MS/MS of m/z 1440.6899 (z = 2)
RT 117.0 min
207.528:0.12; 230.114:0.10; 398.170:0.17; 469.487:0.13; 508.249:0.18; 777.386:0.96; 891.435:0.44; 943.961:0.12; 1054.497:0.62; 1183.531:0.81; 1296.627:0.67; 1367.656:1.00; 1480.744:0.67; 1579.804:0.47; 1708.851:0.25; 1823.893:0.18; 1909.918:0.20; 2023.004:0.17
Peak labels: 230.114 [internal TAG], 398.170 [b3], 508.249 [y4], 777.386 [y7], 891.435 [y8], 1054.497 [y9], 1183.531 [y10], 1296.627 [y11], 1367.656 [y12], 1480.744 [y13], 1579.804 [y14], 1708.851 [y15], 1909.918 [y17], 2023.004 [y18]
Ranking:
1. YAYVMTELSNEVIALEYNPTAGEFR: secure, 99%
Formula: C130H194N30O42S | Backbone bonds with an ion: 13 of 24 | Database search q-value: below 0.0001 | Taxon: Bacillus subtilis | Order not fixed by the main ion series: Y1-Y3, V4-E7, S9-N10, P19-A21, G22-R25

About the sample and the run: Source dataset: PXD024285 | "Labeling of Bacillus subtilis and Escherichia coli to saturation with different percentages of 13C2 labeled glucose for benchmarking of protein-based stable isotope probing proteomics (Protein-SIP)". The study covers Escherichia coli and Bacillus subtilis subsp. subtilis 6051-HGW. Cell pellets lysed in SDS/DTT buffer at 95 °C, FASP tryptic digestion; 400-800 ng peptides on C18 precolumn and 50 cm PepMap C18 column, 140 min gradient, Q Exactive Plus, MS1 resolution 70,000, data-dependent MS/MS. Sample conditions: strain: ATCC 6051; material: cells; medium: Bacillus minimal medium with glucose; treatment: glucose-2-13C labeling; dose: 0% 13C2 glucose (natural abundance). Protease: trypsin. Fragmentation was carried out by HCD, with Q Exactive Plus as the instrument.